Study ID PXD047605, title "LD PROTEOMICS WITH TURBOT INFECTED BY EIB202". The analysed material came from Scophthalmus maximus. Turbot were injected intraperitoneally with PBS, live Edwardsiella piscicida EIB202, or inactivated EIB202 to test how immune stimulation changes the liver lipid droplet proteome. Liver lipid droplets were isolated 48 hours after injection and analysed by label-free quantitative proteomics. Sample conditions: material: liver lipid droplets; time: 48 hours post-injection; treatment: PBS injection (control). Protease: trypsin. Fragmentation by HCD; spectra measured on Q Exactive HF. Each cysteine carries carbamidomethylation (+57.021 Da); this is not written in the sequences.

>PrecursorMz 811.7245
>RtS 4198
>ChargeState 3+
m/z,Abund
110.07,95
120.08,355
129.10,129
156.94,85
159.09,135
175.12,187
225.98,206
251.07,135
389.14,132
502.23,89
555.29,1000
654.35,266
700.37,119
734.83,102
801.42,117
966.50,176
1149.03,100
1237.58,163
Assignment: SDWLVVGHVDEFM(+15.99)TFVPAPDR (confidence 90%)
Elemental formula: C111H161N27O33S
Monoisotopic mass: 2432.1471 Da
Intensity explained: 74%
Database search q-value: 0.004
Observed mass: 2432.152 Da
Termini: one end was not made by the enzyme
Residues the ladder does not order: S1-W3, G7-E11, F12-T14, P17-D20
Assigned peaks:
175.12 → y1
555.29 → y5
654.35 → y6
801.42 → y7
389.14 → b3
502.23 → b4
700.37 → b6
1237.58 → b11
110.07 → imm(H)
120.08 → imm(F)
159.09 → imm(W)